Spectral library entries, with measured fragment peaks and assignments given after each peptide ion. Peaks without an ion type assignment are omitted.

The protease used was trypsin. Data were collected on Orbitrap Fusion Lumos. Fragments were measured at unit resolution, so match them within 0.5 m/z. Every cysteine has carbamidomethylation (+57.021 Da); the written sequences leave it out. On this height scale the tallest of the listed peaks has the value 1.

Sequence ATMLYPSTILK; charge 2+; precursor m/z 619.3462
173.1;0.06 [b2]
260.2;0.03 [y2]
286.2;0.27 [b3-H2O]
304.2;0.10 [b3]
373.3;0.03 [y3]
389.3;0.06 [a4]
399.2;0.10 [b4-H2O]
417.2;0.09 [b4]
474.4;0.04 [y4]
544.4;0.05 [y5-NH3]
561.3;0.08 [y5]
580.3;0.03 [b5]
640.4;0.03 [y6-H2O]
658.5;0.94 [y6]
803.6;0.06 [y7-H2O]
821.5;1.00 [y7]
934.6;0.47 [y8]
1065.6;0.31 [y9]
Confidence: firm

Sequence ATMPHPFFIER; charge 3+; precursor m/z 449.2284
173.2;0.04 [b2]
175.1;0.03 [y1]
405.0;0.10 [y6++]
417.3;0.03 [y3]
464.5;0.16 [y7-H2O++]
473.4;0.19 [y7++]
521.9;0.13 [b9++ or y8++]
564.4;0.08 [y4]
587.4;0.06 [y9++]
711.4;0.11 [y5]
808.5;1.00 [y6]
945.6;0.10 [y7]
1042.6;0.10 [y8 or b9]
Confidence: firm